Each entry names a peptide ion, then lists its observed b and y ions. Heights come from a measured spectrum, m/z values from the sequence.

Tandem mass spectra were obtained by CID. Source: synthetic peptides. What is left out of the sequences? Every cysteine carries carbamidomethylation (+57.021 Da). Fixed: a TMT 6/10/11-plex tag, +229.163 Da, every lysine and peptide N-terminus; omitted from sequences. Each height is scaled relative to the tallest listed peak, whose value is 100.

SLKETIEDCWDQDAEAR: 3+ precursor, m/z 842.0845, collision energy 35
246.156, 5 (y2); 317.202, 2 (b1); 345.164, 2 (y6(2+)); 375.199, 1 (y3); 394.276, 4 (b3(2+)); 430.286, 2 (b2); 446.236, 29 (y4); 458.797, 13 (b4(2+)); 495.717, 4 (y8(2+)); 509.321, 19 (b5(2+));
561.263, 4 (y5); 565.863, 10 (b6(2+)); 630.384, 24 (b7(2+)); 687.898, 100 (b8(2+)); 689.321, 41 (y6); 754.310, 7 (y12(2+)); 767.913, 19 (b9(2+)); 787.544, 3 (b3); 804.348, 11 (y7); 860.953, 7 (b10(2+));
869.355, 1 (y14(2+)); 916.587, 2 (b4); 918.466, 79 (b11(2+)); 982.495, 6 (b12(2+)); 990.428, 9 (y8); 1017.634, 3 (b5); 1040.009, 71 (b13(2+)); 1047.984, 5 (y15(2+)); 1075.527, 16 (b14(2+)); 1104.526, 4 (y16(2+));
1130.719, 6 (b6); 1140.049, 43 (b15(2+)); 1150.458, 35 (y9); 1175.567, 17 (b16(2+)); 1259.761, 3 (b7); 1265.485, 10 (y10); 1374.788, 4 (b8); 1394.528, 8 (y11); 1507.612, 3 (y12); 1534.819, 1 (b9);
1608.659, 3 (y13)

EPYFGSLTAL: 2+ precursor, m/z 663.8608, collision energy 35
359.213, 67 (b1); 619.329, 67 (b3); 708.393, 33 (y7); 766.397, 33 (b4); 968.509, 67 (y9); 1023.535, 100 (b7); 1124.583, 33 (b8)

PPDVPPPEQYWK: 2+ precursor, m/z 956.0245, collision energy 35
376.276, 4 (y1); 539.303, 100 (b3); 540.290, 18 (y6(2+)); 562.355, 6 (y2); 588.816, 2 (y7(2+)); 637.343, 6 (y8(2+)); 638.371, 39 (b4); 725.418, 5 (y3); 735.424, 4 (b5); 832.477, 1 (b6);
853.477, 7 (y4); 1058.572, 4 (b8); 1079.572, 8 (y6); 1176.625, 16 (y7); 1186.631, 2 (b9); 1273.678, 84 (y8); 1349.694, 3 (b10); 1372.746, 55 (y9); 1535.773, 3 (b11); 1584.826, 5 (y11)

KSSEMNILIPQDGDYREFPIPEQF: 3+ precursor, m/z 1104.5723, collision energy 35
445.771, 8 (b4(2+)); 511.291, 6 (b5(2+)); 520.240, 37 (y4); 568.313, 55 (b6(2+)); 624.855, 67 (b7(2+)); 681.397, 100 (b8(2+)); 730.377, 8 (y6); 737.939, 82 (b9(2+)); 806.868, 4 (y13(2+)); 877.445, 4 (y7);
890.535, 4 (b4); 908.008, 12 (b12(2+)); 919.423, 35 (y15(2+)); 975.965, 4 (y16(2+)); 994.032, 4 (b14(2+)); 1021.575, 4 (b5); 1135.618, 6 (b6); 1153.614, 4 (b16(2+)); 1162.589, 4 (y9); 1218.136, 12 (b17(2+));
1248.702, 8 (b7); 1291.670, 55 (b18(2+)); 1319.628, 18 (y22(2+)); 1325.652, 14 (y10); 1340.196, 6 (b19(2+)); 1361.786, 14 (b8); 1363.144, 8 (y23(2+)); 1396.738, 92 (b20(2+)); 1474.870, 53 (b9); 1497.701, 12 (y12);
1509.786, 10 (b22(2+)); 1612.728, 4 (y13); 1815.009, 4 (b12); 1837.839, 61 (y15); 1950.923, 4 (y16); 1987.057, 2 (b14)

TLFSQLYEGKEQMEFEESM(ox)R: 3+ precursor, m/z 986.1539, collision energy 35
806.461, 25 (b5); 813.469, 25 (b10(2+)); 814.340, 50 (y6); 873.405, 50 (y12(2+)); 877.990, 50 (b11(2+)); 919.545, 50 (b6); 942.019, 50 (b12(2+)); 1007.540, 25 (b13(2+)); 1072.061, 100 (b14(2+)); 1145.595, 25 (b15(2+));
1210.116, 100 (b16(2+)); 1211.651, 75 (b8); 1274.638, 75 (b17(2+))

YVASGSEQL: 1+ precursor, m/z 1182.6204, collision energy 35
393.234, 23 (b1); 492.302, 42 (b2); 563.339, 43 (b3); 620.289, 3 (y6); 650.371, 28 (b4); 691.326, 2 (y7); 707.393, 21 (b5); 790.394, 3 (y8); 794.425, 34 (b6); 923.467, 81 (b7);
1051.526, 100 (b8)

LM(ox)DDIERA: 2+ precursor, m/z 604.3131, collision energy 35
246.156, 14 (y2); 343.254, 9 (b1); 359.672, 4 (y6(2+)); 375.199, 2 (y3); 433.190, 1 (y7(2+)); 488.283, 100 (y4); 490.290, 10 (b2); 559.789, 51 (b7(2+)); 718.337, 3 (y6); 720.344, 60 (b4);
833.428, 10 (b5); 865.372, 4 (y7); 962.470, 16 (b6)

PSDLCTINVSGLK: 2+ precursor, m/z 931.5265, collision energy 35
376.276, 26 (y1); 414.255, 6 (b2); 489.360, 3 (y2); 529.282, 100 (b3); 530.832, 3 (y8(2+)); 546.381, 21 (y3); 633.413, 41 (y4); 642.366, 12 (b4); 724.903, 1 (y11(2+)); 732.482, 16 (y5);
802.397, 16 (b5); 846.525, 33 (y6); 903.444, 31 (b6); 959.609, 11 (y7); 1016.528, 19 (b7); 1060.656, 13 (y8); 1130.571, 21 (b8); 1220.687, 24 (y9); 1229.640, 25 (b9); 1316.672, 17 (b10);
1333.771, 82 (y10); 1373.693, 7 (b11); 1448.798, 8 (y11); 1486.777, 18 (b12); 1535.830, 4 (y12)

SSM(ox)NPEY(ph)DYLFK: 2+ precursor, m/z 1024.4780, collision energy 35
317.202, 6 (b1); 376.276, 37 (y1); 404.234, 7 (b2); 523.344, 28 (y2); 551.270, 8 (b3); 636.428, 14 (y3); 643.799, 2 (y7(2+)); 665.313, 28 (b4); 692.325, 2 (y8(2+)); 749.347, 7 (y9(2+));
762.365, 2 (b5); 799.492, 100 (y4); 822.865, 4 (y10(2+)); 866.381, 4 (y11(2+)); 891.408, 17 (b6); 914.518, 17 (y5); 1134.438, 7 (b7); 1157.548, 17 (y6); 1249.465, 51 (b8); 1286.591, 5 (y7);
1383.644, 62 (y8); 1412.528, 9 (b9); 1497.686, 19 (y9); 1525.612, 14 (b10); 1644.722, 4 (y10); 1672.680, 17 (b11); 1731.754, 4 (y11)

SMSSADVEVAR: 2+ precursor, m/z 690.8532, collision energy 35
317.202, 6 (b1); 345.224, 14 (y3); 448.243, 6 (b2); 474.267, 3 (y4); 535.275, 6 (b3); 573.336, 91 (y5); 622.307, 6 (b4); 693.344, 1 (b5); 759.400, 4 (y7); 808.371, 100 (b6);
846.432, 6 (y8); 907.439, 10 (b7); 933.464, 12 (y9); 1036.482, 31 (b8); 1064.504, 10 (y10); 1135.550, 10 (b9); 1206.587, 10 (b10)

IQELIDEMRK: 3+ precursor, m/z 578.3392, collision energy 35
188.642, 1 (y1(2+)); 332.212, 68 (y3(2+)); 343.254, 7 (b1); 376.276, 17 (y1); 396.734, 100 (y4(2+)); 454.247, 2 (y5(2+)); 471.313, 6 (b2); 510.789, 2 (y6(2+)); 567.331, 18 (y7(2+)); 600.355, 17 (b3);
631.852, 4 (y8(2+)); 679.371, 5 (b9(2+)); 695.882, 12 (y9(2+)); 713.440, 16 (b4); 792.460, 2 (y4); 826.524, 7 (b5); 941.551, 36 (b6); 1070.593, 14 (b7)